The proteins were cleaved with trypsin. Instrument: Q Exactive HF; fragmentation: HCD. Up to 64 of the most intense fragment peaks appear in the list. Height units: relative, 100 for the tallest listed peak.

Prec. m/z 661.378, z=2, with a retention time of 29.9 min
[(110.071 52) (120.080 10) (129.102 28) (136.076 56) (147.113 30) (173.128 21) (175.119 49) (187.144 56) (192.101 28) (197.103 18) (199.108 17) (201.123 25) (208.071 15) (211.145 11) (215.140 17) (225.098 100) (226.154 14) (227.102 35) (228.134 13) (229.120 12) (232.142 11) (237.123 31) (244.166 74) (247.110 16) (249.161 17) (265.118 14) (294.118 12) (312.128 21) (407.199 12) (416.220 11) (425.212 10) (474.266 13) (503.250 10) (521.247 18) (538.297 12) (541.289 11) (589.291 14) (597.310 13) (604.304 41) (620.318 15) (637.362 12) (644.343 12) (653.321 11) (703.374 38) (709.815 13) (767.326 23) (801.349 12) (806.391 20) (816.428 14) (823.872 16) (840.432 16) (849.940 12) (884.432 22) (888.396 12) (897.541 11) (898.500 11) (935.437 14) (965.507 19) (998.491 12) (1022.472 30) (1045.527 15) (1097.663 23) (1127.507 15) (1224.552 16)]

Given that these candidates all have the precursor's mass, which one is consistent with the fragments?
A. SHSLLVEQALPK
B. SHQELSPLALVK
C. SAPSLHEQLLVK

Selected: A, SHSLLVEQALPK. How many b and y ions match? 10 for A, 3 for B and 1 for C.

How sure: 0.99
Peak annotations:
* 225.098 = b2
* 244.166 = y2
* 110.071 = imm. H
* 147.113 = y1
* 129.102 = y1-H2O
* 1097.663 = y10
* 312.128 = b3
* 965.507 = b9
* 197.103 = a2
* 226.154 = y2-H2O
* 538.297 = b5
* 294.118 = b3-H2O
* 637.362 = b6
* 407.199 = b4-H2O
* 897.541 = y8
* 425.212 = b4
Likely co-fragmented peptide: YTVQDESHSEWVSC[Carbamidomethyl]VR, charge 3, m/z 661.29; its peaks: y1 175.119, b2 265.118, y4 521.247, y5 620.318, y7 935.437, y8 1022.472